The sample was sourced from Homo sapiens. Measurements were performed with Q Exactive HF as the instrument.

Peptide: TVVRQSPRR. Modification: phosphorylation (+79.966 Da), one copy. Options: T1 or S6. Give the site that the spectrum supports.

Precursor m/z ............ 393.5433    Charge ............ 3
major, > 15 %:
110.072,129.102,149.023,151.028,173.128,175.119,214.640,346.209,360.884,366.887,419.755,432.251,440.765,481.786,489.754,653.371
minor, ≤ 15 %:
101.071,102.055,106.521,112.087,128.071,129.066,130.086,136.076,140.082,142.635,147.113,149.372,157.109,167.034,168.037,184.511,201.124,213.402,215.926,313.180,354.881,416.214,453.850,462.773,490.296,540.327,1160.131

b2 at 201.124 and y7(2+) at 489.754 can be explained by S6 but not by T1. The site is S6: TVVRQS[+79.9663]PRR.

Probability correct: 0.99
Ions assigned: 101.071 immonium Q | 112.087 immonium R-17 | 157.109 y1-18 | 173.128 a2 | 175.119 y1 | 201.124 b2 | 214.640 y3(2+) | 313.180 y5-98(2+) | 360.884 precursor-98(3+) | 440.765 y7-98(2+) | 489.754 y7(2+) | 490.296 y8-98(2+) | 653.371 b6-98